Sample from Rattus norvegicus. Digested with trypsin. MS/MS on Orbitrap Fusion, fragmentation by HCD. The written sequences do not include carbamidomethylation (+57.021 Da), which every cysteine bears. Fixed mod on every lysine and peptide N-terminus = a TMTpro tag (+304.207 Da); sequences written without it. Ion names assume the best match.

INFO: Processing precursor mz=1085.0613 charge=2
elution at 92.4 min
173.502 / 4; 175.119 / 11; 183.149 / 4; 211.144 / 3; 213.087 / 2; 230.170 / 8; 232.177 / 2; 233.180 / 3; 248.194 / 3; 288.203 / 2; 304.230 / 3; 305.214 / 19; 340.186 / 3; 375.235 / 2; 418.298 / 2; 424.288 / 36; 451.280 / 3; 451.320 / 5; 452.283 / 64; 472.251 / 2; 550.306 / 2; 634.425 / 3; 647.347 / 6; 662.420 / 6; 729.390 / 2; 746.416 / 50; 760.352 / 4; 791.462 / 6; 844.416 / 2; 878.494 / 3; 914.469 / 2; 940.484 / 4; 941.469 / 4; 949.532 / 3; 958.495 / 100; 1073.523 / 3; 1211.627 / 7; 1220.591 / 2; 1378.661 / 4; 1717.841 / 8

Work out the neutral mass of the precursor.
2168.108 Da [(m/z − 1.00728) × 2].

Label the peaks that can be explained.
175.119 → y1
183.149 → int. PL-CO
211.144 → int. PL
213.087 → int. DP
288.203 → y2
305.214 → tag ion
340.186 → int. PLE
375.235 → y3
424.288 → a1
452.283 → b1
472.251 → y4-NH3
634.425 → a3
647.347 → y6
662.420 → b3
729.390 → y7-NH3
746.416 → y7
791.462 → b4
844.416 → y8-NH3
878.494 → b5
940.484 → y9-H2O
941.469 → y9-NH3
949.532 → b6
958.495 → y9
1073.523 → y10
1211.627 → b8
1220.591 → y11
1378.661 → y13
1717.841 → y16

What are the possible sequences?
FPLESAFDPDVGTNSLR, 99%

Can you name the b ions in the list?
b1, b3, b4, b5, b6 and b8.